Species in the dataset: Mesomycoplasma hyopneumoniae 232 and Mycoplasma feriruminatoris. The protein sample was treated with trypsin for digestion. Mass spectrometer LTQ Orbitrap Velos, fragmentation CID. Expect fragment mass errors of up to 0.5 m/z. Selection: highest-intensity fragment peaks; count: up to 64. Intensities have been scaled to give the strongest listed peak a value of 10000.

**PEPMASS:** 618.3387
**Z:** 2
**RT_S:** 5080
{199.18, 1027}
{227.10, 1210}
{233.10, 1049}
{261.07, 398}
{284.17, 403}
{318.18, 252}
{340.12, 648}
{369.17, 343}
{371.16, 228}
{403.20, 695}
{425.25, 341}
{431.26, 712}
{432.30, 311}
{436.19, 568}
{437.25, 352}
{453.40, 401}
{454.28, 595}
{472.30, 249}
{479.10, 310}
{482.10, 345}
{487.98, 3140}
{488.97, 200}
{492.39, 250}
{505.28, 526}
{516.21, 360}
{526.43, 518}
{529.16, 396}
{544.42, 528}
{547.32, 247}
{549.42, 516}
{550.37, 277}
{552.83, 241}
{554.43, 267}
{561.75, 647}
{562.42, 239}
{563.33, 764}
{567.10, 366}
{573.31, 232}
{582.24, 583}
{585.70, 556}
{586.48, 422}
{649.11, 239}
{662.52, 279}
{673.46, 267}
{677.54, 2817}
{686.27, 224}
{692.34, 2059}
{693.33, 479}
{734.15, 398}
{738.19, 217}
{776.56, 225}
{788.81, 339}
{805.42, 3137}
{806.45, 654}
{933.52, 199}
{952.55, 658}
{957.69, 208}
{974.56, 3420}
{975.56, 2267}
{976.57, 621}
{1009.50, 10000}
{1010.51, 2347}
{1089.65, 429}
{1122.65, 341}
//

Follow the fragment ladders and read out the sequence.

The precursor has m/z 618.3387 and charge 2+, which gives a neutral mass of 1234.663 Da.

y ladder, read from the C-terminal end, beginning with water plus a proton (19.018):
y? 432.30: +413.28 = a gap, not read here
y? 563.33: +131.03 = M
y? 692.34: +129.01 = E
y? 805.42: +113.08 = L/I
y? 952.55: +147.13 = F
y? 1009.50: +56.95 = G
y? 1122.65: +113.15 = L/I
How far from the last y ion to MH+? 113.02 = L/I

Starting from a proton (1.007), the b series reads from the N-terminus:
b2 227.10: +226.09 = tentatively E + P, or L/I + L/I, order unknown
b3 284.17: +57.07 = G
b4 431.26: +147.09 = F
b5 544.42: +113.16 = L/I
b6 673.46: +129.04 = E
b8 933.52: +260.06 = tentatively E + M, or F + L/I, or L/I + M(+15.99), or P + Y, order unknown
b? 1089.65: +156.13 = tentatively R, or G + V, order unknown
From the last b ion up to MH+ less water: 128.01 = K/Q

Between the cleavages of b 933.52 and y 432.30, by the precursor mass: 129.14 = E

Together the steps give LLGFLEME(156.13 Da)(K/Q), with each open stretch written as its mass. Leu and Ile weigh the same, so both are written L.

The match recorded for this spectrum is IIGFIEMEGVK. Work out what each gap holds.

GV weighs 156.090, for the gap of 156.13.
Its calculated mass is 1234.663 Da, and the precursor gives 1234.663.

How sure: confident, 99%
Fragment assignments: y(9) at 1009.50, y(7) at 805.42, y(9) M+1 at 1010.51, y(6) at 692.34, b(2) at 227.10, a(2) at 199.18, y(5) at 563.33, b(4) at 431.26, y(8) at 952.55, y(7) M+1 at 806.45, b(5) at 544.42, y(9)²⁺ at 505.28, b(5)-H2O at 526.43, y(6) M+1 at 693.33, b(10) at 1089.65, b(3) at 284.17, y(10) at 1122.65, y(4) at 432.30, b(6) at 673.46, b(8) at 933.52